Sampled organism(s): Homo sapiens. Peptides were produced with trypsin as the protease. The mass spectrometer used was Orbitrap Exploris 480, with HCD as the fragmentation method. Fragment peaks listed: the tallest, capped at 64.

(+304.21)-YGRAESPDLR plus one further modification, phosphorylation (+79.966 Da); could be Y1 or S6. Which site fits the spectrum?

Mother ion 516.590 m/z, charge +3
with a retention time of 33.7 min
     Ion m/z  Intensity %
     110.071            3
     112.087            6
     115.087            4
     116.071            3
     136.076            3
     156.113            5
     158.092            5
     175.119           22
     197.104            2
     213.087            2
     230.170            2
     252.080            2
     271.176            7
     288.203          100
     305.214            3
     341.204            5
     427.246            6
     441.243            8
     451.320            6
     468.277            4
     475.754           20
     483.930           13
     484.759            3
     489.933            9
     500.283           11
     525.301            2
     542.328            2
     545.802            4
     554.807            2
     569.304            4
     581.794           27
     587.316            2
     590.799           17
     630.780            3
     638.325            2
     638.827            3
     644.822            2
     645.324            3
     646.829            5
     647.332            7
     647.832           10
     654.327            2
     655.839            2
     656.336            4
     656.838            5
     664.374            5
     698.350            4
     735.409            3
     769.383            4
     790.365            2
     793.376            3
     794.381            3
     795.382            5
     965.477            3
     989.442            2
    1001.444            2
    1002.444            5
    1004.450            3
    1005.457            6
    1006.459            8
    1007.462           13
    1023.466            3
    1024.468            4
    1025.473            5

Ion evidence (b3 2+ at 341.204, b5 2+ at 441.243 and b1 at 468.277) fits S6, not Y1. Modified at S6: (+304.21)-YGRAES(+79.97)PDLR.

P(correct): 99%
Fragment assignments:
112.087: imm(R-NH3)
136.076: imm(Y)
158.092: y1-NH3
175.119: y1
213.087: internal PD
271.176: y2-NH3
288.203: y2
305.214: tag ion
341.204: b3 2+
441.243: b5 2+
468.277: b1
475.754: b6-H3PO4 2+
483.930: p-H3PO4 3+
500.283: y4
525.301: b2
569.304: y5-H3PO4
581.794: b8-H3PO4 2+
630.780: b8 2+
664.374: b3-NH3
698.350: y6-H3PO4
735.409: b4-NH3
769.383: y7-H3PO4
1005.457: y8-H2O
1006.459: y8-H2O 13C
1023.466: y8
1024.468: y8 13C